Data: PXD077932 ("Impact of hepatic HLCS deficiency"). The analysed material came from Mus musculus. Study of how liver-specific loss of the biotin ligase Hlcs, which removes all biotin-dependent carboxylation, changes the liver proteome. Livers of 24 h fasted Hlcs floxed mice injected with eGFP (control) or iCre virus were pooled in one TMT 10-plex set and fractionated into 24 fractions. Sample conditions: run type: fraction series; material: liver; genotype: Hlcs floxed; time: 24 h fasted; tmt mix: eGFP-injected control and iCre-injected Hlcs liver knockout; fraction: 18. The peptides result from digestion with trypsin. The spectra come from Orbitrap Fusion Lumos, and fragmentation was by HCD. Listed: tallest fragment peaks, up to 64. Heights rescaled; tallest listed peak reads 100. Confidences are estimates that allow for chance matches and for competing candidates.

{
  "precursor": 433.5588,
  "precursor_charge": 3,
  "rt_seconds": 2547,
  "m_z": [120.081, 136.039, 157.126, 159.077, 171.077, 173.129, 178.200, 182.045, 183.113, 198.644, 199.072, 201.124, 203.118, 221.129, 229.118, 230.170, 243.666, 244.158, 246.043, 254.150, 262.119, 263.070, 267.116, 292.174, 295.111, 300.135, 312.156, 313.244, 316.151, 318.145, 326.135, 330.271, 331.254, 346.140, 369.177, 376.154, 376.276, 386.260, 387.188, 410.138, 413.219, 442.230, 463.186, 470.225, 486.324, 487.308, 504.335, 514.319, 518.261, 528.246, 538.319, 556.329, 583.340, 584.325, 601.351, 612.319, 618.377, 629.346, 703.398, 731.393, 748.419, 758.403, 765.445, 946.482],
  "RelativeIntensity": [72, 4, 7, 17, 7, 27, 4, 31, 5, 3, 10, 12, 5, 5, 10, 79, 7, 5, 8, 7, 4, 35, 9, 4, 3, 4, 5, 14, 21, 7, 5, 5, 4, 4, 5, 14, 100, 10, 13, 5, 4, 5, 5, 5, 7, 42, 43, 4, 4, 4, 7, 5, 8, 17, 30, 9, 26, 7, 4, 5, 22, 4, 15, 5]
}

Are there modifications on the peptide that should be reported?
Yes, specifically oxidation on M5 and a TMT 6/10/11-plex tag on K9.

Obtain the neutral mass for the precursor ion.
1297.655 Da, where the mass equals 3 times (m/z − 1.00728).

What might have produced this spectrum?
1. ASLDM[+15.9949]FNQK[+229.1629] 0.99

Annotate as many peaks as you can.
[(120.081, "Imm-F"), (159.077, "b2"), (173.129, "internal-SL-28"), (183.113, "internal-SL-18"), (201.124, "internal-SL"), (229.118, "internal-LD"), (230.170, "cleaved tag"), (244.158, "y2-17^2"), (254.150, "b3-18"), (262.119, "internal-FN"), (263.070, "internal-DM[+15.9949]"), (267.116, "internal-M[+15.9949]F-28"), (295.111, "internal-M[+15.9949]F"), (316.151, "internal-SLD"), (369.177, "b4-18"), (376.154, "internal-LDM[+15.9949]"), (376.276, "y1"), (387.188, "b4"), (410.138, "internal-DM[+15.9949]F"), (463.186, "internal-SLDM[+15.9949]"), (470.225, "b5-64"), (486.324, "y2-18"), (487.308, "y2-17"), (504.335, "y2"), (601.351, "y3-17"), (618.377, "y3"), (748.419, "y4-17"), (765.445, "y4")]

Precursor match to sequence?
That is an error of +0.5 ppm, since the calculated m/z is 433.5586.